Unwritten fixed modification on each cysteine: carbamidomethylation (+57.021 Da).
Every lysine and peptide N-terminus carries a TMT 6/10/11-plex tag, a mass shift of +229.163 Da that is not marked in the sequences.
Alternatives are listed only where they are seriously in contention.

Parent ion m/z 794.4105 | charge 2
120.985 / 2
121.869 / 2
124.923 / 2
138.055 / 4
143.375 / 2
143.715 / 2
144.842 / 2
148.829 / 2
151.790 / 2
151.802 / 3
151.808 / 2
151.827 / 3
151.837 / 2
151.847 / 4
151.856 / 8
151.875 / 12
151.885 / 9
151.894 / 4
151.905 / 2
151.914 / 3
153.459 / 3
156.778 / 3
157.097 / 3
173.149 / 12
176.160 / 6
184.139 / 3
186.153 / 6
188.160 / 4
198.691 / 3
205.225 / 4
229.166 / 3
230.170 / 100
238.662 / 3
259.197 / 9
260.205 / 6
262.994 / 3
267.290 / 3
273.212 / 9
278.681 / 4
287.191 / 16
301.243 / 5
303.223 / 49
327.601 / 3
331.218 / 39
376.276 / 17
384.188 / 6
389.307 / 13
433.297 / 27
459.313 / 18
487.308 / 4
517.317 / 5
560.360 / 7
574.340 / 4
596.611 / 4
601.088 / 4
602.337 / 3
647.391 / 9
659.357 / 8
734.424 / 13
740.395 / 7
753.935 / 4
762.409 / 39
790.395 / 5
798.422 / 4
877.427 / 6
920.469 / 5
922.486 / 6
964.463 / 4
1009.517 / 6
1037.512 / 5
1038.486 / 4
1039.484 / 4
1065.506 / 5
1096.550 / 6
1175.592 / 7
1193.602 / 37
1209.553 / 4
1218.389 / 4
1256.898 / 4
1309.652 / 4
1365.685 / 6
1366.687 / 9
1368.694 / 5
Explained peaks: cleaved tag = 230.170 | a1 = 303.223 | b1 = 331.218 | y1 = 376.276 | y2-CH4SO = 459.313 | a3 = 487.308 | y3-CH4SO = 560.360 | a4 = 574.340 | b4 = 602.337 | y4-CH4SO = 647.391 | b5 = 659.357 | y5-CH4SO = 734.424 | precursor-CH4SO^2 = 762.409 | b6 = 790.395 | y5 = 798.422 | b7 = 877.427 | y7-CH4SO = 922.486 | b8 = 964.463 | y8-CH4SO = 1009.517 | a9 = 1037.512 | b9 = 1065.506 | y9-CH4SO = 1096.550 | y10-CH4SO = 1193.602
Hits:
- TPSSGMSSTM(+15.99)K 99%
Theoretical neutral mass: 1586.8050 Da | Error: +0.9 ppm | Matched intensity: 56% | Bond coverage: 8 of 10 | Order taken from the database: P2-S4

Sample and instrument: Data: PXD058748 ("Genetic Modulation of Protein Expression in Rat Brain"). The sample comes from Rattus norvegicus. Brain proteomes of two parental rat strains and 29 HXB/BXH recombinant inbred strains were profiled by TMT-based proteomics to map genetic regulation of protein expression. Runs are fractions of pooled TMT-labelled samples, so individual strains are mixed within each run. Sample conditions: material: whole brain. Digestion of the proteins employed trypsin. MS2 spectra: HCD, acquired on Orbitrap Fusion.